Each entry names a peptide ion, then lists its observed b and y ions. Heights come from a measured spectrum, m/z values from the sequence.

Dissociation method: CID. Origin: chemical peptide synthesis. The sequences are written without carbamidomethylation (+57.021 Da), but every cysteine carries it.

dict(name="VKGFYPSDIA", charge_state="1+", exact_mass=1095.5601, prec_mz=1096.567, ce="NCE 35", peak_list=[
    (318.1660, 0.001, "y3"),
    (405.1980, 0.002, "y4"),
    (432.2605, 0.009, "b4"),
    (502.2508, 0.307, "y5"),
    (595.3239, 0.445, "b5"),
    (665.3141, 0.226, "y6"),
    (692.3766, 0.047, "b6"),
    (779.4086, 0.046, "b7"),
    (812.3825, 0.012, "y7"),
    (869.4039, 0.033, "y8"),
    (894.4356, 0.617, "b8"),
    (997.4989, 0.055, "y9"),
    (1007.5197, 1.000, "b9")
])

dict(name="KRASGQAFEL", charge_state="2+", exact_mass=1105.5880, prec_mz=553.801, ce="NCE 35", peak_list=[
    (250.6506, 0.005, "b5^2+"),
    (261.1445, 0.029, "y2"),
    (285.2033, 0.021, "b2"),
    (314.6799, 0.010, "b6^2+"),
    (350.1985, 0.028, "b7^2+"),
    (356.2405, 0.009, "b3"),
    (408.2129, 0.032, "y3"),
    (423.7327, 0.169, "b8^2+"),
    (443.2725, 0.015, "b4"),
    (479.2500, 0.221, "y4"),
    (488.2540, 1.000, "b9^2+"),
    (500.2939, 0.019, "b5"),
    (607.3086, 0.005, "y5"),
    (628.3525, 0.100, "b6"),
    (664.3301, 0.003, "y6"),
    (699.3896, 0.162, "b7"),
    (751.3621, 0.003, "y7"),
    (822.3992, 0.012, "y8"),
    (846.4581, 0.245, "b8"),
    (975.5007, 0.019, "b9"),
    (978.5003, 0.030, "y9")
])

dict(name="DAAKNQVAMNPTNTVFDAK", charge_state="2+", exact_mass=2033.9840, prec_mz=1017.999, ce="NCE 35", peak_list=[
    (333.1768, 0.030, "y3"),
    (386.2034, 0.015, "b4"),
    (465.2291, 0.012, "b9^2+"),
    (480.2453, 0.136, "y4"),
    (500.2463, 0.059, "b5"),
    (522.2505, 0.001, "b10^2+"),
    (579.3137, 0.068, "y5"),
    (621.3008, 0.011, "b12^2+"),
    (628.3049, 0.068, "b6"),
    (678.3223, 0.002, "b13^2+"),
    (680.3614, 0.099, "y6"),
    (704.3505, 0.003, "y13^2+"),
    (727.3734, 0.184, "b7"),
    (768.3798, 0.009, "y14^2+"),
    (778.3803, 0.013, "b15^2+"),
    (794.4043, 0.068, "y7"),
    (798.4105, 0.107, "b8"),
    (825.4012, 0.022, "y15^2+"),
    (889.4487, 0.312, "y16^2+"),
    (895.4520, 0.108, "y8"),
    (909.4280, 0.036, "b17^2+"),
    (924.9673, 0.200, "y17^2+"),
    (929.4509, 0.270, "b9"),
    (944.9465, 0.066, "b18^2+"),
    (960.4858, 0.579, "y18^2+"),
    (992.5048, 1.000, "y9"),
    (1043.4939, 0.262, "b10"),
    (1106.5476, 0.599, "y10"),
    (1140.5466, 0.016, "b11"),
    (1237.5881, 0.365, "y11"),
    (1241.5942, 0.035, "b12"),
    (1308.6252, 0.881, "y12"),
    (1355.6372, 0.060, "b13"),
    (1407.6937, 0.265, "y13"),
    (1456.6849, 0.033, "b14"),
    (1535.7522, 0.127, "y14"),
    (1555.7533, 0.098, "b15"),
    (1649.7952, 0.227, "y15"),
    (1702.8218, 0.076, "b16"),
    (1777.8901, 0.003, "y16"),
    (1817.8486, 0.302, "b17"),
    (1888.8857, 0.012, "b18")
])

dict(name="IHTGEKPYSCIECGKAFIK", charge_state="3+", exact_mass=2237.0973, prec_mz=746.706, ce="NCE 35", peak_list=[
    (251.1503, 0.297, "b2"),
    (260.1969, 0.027, "y2"),
    (332.2130, 0.020, "y6^2+"),
    (333.6821, 0.032, "b6^2+"),
    (352.1979, 0.074, "b3"),
    (382.2085, 0.033, "b7^2+"),
    (407.2653, 0.084, "y3"),
    (409.2194, 0.040, "b4"),
    (412.2284, 0.039, "y7^2+"),
    (478.3024, 0.074, "y4"),
    (533.2917, 0.082, "y9^2+"),
    (538.2620, 0.075, "b5"),
    (587.2715, 0.053, "b10^2+"),
    (606.3973, 0.080, "y5"),
    (613.3070, 0.167, "y10^2+"),
    (643.8135, 0.145, "b11^2+"),
    (656.8231, 0.185, "y11^2+"),
    (663.4188, 0.271, "y6"),
    (666.3569, 0.120, "b6"),
    (708.3348, 0.198, "b12^2+"),
    (738.3547, 0.890, "y12^2+"),
    (763.4097, 0.042, "b7"),
    (788.3502, 0.127, "b13^2+"),
    (816.8609, 0.078, "b14^2+"),
    (823.4495, 0.237, "y7"),
    (850.9286, 0.351, "y14^2+"),
    (880.9084, 0.166, "b15^2+"),
    (915.4499, 0.151, "y15^2+"),
    (916.4269, 0.148, "b16^2+"),
    (926.4730, 0.084, "b8"),
    (943.9606, 1.000, "y16^2+"),
    (952.4921, 0.353, "y8"),
    (989.9611, 0.189, "b17^2+"),
    (1013.5051, 0.089, "b9"),
    (1046.5032, 0.453, "b18^2+"),
    (1063.0139, 0.014, "y18^2+"),
    (1065.5762, 0.065, "y9"),
    (1173.5358, 0.032, "b10"),
    (1225.6068, 0.032, "y10"),
    (1415.6624, 0.028, "b12"),
    (1475.7021, 0.014, "y12"),
    (1572.7549, 0.058, "y13"),
    (1575.6930, 0.014, "b13"),
    (1632.7145, 0.003, "b14")
])

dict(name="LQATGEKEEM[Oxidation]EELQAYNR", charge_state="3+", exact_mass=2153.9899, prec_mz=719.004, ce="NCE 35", peak_list=[
    (242.1499, 0.055, "b2"),
    (262.1348, 0.001, "y4^2+"),
    (289.1619, 0.025, "y2"),
    (313.1870, 0.034, "b3"),
    (326.1641, 0.006, "y5^2+"),
    (382.7061, 0.010, "y6^2+"),
    (414.2347, 0.013, "b4"),
    (429.2218, 0.004, "b8^2+"),
    (447.2274, 0.004, "y7^2+"),
    (452.2252, 0.123, "y3"),
    (471.2562, 0.005, "b5"),
    (493.7431, 0.006, "b9^2+"),
    (523.2623, 0.166, "y4"),
    (567.2608, 0.015, "b10^2+"),
    (585.2664, 0.017, "y9^2+"),
    (600.2988, 0.019, "b6"),
    (631.7821, 0.019, "b11^2+"),
    (651.3209, 0.196, "y5"),
    (696.3034, 0.162, "b12^2+"),
    (728.3937, 0.009, "b7"),
    (752.8454, 0.142, "b13^2+"),
    (764.4050, 0.089, "y6"),
    (778.3565, 0.027, "y12^2+"),
    (816.8747, 0.139, "b14^2+"),
    (842.8778, 0.040, "y13^2+"),
    (852.3932, 0.134, "b15^2+"),
    (857.4363, 0.008, "b8"),
    (871.3885, 0.116, "y14^2+"),
    (893.4476, 0.031, "y7"),
    (921.9124, 0.236, "y15^2+"),
    (933.9249, 0.009, "b16^2+"),
    (957.4309, 1.000, "y16^2+"),
    (986.4789, 0.014, "b9"),
    (990.9464, 0.033, "b17^2+"),
    (1021.4602, 0.019, "y17^2+"),
    (1022.4902, 0.024, "y8"),
    (1133.5143, 0.011, "b10"),
    (1169.5255, 0.005, "y9"),
    (1262.5569, 0.011, "b11"),
    (1298.5681, 0.001, "y10"),
    (1391.5995, 0.012, "b12"),
    (1504.6836, 0.008, "b13"),
    (1632.7422, 0.001, "b14"),
    (1741.7698, 0.001, "y14")
])